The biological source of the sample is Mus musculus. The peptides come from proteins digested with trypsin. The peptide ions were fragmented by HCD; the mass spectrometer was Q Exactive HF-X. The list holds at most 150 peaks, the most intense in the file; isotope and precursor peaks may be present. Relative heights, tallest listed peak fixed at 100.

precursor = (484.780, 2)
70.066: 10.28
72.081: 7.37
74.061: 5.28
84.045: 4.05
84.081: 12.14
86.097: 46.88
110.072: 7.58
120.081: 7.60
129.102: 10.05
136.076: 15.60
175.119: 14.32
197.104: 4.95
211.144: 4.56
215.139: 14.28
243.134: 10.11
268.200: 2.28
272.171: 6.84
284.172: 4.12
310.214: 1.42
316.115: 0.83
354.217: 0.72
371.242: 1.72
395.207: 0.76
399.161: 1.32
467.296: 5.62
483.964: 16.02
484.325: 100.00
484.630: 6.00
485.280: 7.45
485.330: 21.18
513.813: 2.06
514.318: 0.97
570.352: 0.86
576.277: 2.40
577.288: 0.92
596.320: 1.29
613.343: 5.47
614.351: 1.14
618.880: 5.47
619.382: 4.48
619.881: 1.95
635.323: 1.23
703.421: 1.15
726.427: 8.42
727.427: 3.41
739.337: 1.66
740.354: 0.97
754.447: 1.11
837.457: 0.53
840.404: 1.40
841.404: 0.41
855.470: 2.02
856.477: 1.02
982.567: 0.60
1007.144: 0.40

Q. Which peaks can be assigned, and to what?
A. y1 +R at 175.119, y2 +P at 272.171, y3 +V at 371.242, y5 +QN at 613.343, y6 +L at 726.427, y7 +E at 855.470, b2 +LE at 243.134, y3-17 at 354.217, y5-17 at 596.320, y7-18 at 837.457, a2 at 215.139, imm(P) at 70.066, imm(V) at 72.081, imm(E-18) at 84.045, imm(L/I) at 86.097, y5 isotope at 614.351, y6 isotope at 727.427, y7 isotope at 856.477

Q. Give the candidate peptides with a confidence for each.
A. LELQNVPR [0.99]

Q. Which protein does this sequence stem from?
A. tRNA (uracil-5-)-methyltransferase homolog A (Trmt2a, Q8BNV1), residues 65 to 72.

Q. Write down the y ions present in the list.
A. y1, y2, y3, y5, y6 and y7.

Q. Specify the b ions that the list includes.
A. b2.

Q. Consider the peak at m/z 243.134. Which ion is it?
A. m/z 243.134, ion b2, the first 2 residues (LE), charge 1+.